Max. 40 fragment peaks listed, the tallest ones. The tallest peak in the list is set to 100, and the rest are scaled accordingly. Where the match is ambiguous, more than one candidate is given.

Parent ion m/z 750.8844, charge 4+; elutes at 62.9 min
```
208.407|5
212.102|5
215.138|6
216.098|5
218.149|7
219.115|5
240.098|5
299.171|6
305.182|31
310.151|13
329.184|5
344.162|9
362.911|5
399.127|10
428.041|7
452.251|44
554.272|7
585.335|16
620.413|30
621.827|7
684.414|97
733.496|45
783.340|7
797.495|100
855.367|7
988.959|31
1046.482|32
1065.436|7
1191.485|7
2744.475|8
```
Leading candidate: KPM(+15.99)VLVILDGYGYREEQQDNAIFSAK, 60%
Measured neutral mass: 2999.508 Da
Peak annotations: 218.149 (y2+) | 305.182 (y3+) | 452.251 (y4+) | 585.335 (b5+) | 684.414 (b6+) | 797.495 (b7+) | 620.413 (b6-CH4SO+) | 733.496 (b7-CH4SO+) | 299.171 (int(NAI)) | 344.162 (int(PM(+15.99)V))

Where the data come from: Experimental condition: organism: Bacillus sp. Proteolysis: trypsin.